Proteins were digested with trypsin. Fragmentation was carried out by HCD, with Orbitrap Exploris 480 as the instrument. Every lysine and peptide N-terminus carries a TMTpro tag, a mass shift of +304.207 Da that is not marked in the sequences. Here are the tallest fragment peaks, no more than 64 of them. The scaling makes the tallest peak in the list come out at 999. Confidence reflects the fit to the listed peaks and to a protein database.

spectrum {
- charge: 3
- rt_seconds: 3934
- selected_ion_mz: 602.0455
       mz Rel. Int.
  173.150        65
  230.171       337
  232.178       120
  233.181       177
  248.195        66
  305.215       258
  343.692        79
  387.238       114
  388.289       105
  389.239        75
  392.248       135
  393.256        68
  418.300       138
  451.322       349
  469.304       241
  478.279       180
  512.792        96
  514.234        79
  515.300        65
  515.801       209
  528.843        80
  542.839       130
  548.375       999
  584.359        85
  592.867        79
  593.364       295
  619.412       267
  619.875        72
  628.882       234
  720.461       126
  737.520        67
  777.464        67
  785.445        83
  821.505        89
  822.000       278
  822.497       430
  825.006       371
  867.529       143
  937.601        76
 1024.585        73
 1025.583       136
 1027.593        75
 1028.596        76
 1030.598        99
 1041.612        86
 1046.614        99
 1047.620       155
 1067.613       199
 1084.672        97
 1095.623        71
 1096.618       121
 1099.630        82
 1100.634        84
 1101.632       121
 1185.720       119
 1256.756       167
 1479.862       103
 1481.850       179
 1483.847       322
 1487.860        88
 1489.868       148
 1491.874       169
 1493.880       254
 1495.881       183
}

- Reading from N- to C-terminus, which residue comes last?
  Lysine, K.

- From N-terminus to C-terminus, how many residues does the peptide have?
  The peptide is 8 residues long.

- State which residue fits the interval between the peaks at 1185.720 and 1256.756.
  They sit 71.036 apart, and that matches alanine (A) (residue mass 71.037).

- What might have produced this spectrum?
  KAEFTAPK, confident

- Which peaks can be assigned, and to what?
  451.322 = y1; 548.375 = y2; 619.412 = y3; 720.461 = y4; 867.529 = y5; 1067.613 = y7; 737.520 = b1; 937.601 = b3; 469.304 = b3(2+); 1084.672 = b4; 542.839 = b4(2+); 1185.720 = b5; 593.364 = b5(2+); 1256.756 = b6; 628.882 = b6(2+); 584.359 = b5-18(2+); 619.875 = b6-18(2+); 305.215 = cleaved tag